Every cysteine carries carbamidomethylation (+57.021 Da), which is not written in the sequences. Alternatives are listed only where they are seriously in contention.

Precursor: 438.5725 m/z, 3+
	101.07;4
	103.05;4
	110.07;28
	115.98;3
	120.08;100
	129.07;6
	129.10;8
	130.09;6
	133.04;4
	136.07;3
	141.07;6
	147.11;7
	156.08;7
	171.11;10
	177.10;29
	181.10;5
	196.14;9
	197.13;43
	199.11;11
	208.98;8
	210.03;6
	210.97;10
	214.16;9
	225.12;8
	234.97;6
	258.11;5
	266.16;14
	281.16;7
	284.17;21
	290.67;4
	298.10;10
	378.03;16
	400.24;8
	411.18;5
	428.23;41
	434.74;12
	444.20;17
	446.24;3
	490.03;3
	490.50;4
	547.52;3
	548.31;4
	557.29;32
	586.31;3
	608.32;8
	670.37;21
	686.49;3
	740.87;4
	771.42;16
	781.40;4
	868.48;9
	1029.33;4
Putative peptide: QLGFPTLLCHK
Certainty: 0.99
Mods: only the fixed ones | Cleavages seen: 7 of 10 | Stretches of unproven order: Q1-F4
Fragment matches: 147.11 y(1) | 284.17 y(2) | 444.20 y(3) | 557.29 y(4) | 670.37 y(5) | 771.42 y(6) | 868.48 y(7) | 434.74 y(7)++ | 446.24 b(4) | 129.10 y(1)-H2O | 130.09 y(1)-NH3 | 266.16 y(2)-H2O | 225.12 b(2)-NH3 | 281.16 b(3)-H2O | 428.23 b(4)-H2O | 101.07 a(1) | 214.16 a(2) | 171.11 int. LG | 181.10 int. PT-H2O | 199.11 int. PT | 298.10 int. CH | 411.18 int. LCH | 110.07 immonium H | 120.08 immonium F | 133.04 immonium C(cam)

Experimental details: enzyme=trypsin. Tandem mass spectra were obtained on Orbitrap Fusion. Fragment m/z values are singly charged equivalents where a charge could be assigned, and as recorded otherwise.